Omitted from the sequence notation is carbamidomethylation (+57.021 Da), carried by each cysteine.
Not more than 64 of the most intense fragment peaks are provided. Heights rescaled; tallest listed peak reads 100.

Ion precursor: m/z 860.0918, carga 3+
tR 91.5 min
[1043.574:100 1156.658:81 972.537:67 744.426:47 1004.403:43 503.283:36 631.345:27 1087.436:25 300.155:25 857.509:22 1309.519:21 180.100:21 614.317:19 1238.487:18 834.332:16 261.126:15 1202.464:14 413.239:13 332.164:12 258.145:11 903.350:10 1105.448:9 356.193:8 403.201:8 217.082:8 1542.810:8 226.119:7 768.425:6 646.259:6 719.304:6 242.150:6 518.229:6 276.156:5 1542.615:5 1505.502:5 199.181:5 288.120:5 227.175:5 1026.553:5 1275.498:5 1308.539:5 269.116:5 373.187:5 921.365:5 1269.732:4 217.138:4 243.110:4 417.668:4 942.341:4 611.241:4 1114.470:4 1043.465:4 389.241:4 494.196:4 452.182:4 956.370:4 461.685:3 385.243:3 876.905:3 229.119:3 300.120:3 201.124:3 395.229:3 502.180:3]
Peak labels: 276.156 y2 +EK; 389.241 y3 +L; 503.283 y4 +N; 631.345 y5 +Q; 744.426 y6 +I; 857.509 y7 +I; 972.537 y8 +D; 1043.574 y9 +A; 1156.658 y10 +L; 1269.732 y11 +I; 261.126 b2 +IM(+15.99); 332.164 b3 +A; 403.201 b4 +A; 518.229 b5 +D; 719.304 b7 +SN; 834.332 b8 +D; 921.365 b9 +S; 1238.487 b12 +TTD; 1309.519 b13 +A; 258.145 y2-H2O; 614.317 y5-NH3; 1026.553 y9-NH3; 903.350 b9-H2O; 1004.403 b10-H2O; 1105.448 b11-H2O; 199.181 int IL-CO; 201.124 int DI-CO; 217.082 int TD; 227.175 int IL; 229.119 int DI; 242.150 int IQ; 243.110 int QN; 288.120 int TDA; 300.155 int DAI; 356.193 int IQN; 413.239 int DAIL
Putative IDs:
1. IM(+15.99)AADSNDSTTDAILADIIQNLEK | 99%
Elemental formula: C107H180N28O43S; Precursor error: +2.2 ppm; Intensity explained: 80%; Bonds covered: 18 of 23; Protein: Antigen TyF1 (FUT82_14230, A0A0B7GSH7); Observed mass: 2577.254 Da; Residues whose order the peaks leave open: I1-M2, S6-N7, T10-D12, E23-K24

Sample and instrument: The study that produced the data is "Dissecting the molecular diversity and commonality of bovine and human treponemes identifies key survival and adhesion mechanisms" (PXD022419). Experimental condition: organism: Treponema phagedenis; material: cell pellet. Protease used: trypsin. For these measurements the instrument was Q Exactive.